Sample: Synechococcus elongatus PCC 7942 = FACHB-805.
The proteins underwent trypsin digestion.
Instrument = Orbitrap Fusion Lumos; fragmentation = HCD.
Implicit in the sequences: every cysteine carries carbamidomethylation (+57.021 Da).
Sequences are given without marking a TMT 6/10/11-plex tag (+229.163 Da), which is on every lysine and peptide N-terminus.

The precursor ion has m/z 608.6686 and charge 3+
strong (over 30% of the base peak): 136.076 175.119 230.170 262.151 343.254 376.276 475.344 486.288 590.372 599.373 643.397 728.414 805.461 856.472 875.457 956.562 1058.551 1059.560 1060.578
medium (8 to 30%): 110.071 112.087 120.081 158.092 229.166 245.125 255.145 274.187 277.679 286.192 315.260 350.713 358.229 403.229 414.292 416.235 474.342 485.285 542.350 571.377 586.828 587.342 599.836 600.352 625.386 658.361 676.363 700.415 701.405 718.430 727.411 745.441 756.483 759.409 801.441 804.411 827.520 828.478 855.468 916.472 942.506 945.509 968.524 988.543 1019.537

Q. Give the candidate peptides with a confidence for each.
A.
  QQIEQYSQDVK (99%)

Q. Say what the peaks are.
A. {"y1": 376.276, "y2": 475.344, "y3": 590.372, "y4": 718.430, "y5": 805.461, "y6": 968.524, "b1": 358.229, "b2": 486.288, "b3": 599.373, "b4": 728.414, "b5": 856.472, "b6": 1019.537, "y4-H2O": 700.415, "y4-NH3": 701.405, "y4-H2O 2+": 350.713, "a3": 571.377, "a5": 828.478, "immonium Y": 136.076, "intact tag": 230.170}

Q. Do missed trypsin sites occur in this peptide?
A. None were missed.

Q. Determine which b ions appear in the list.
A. b1, b2, b3, b4, b5 and b6.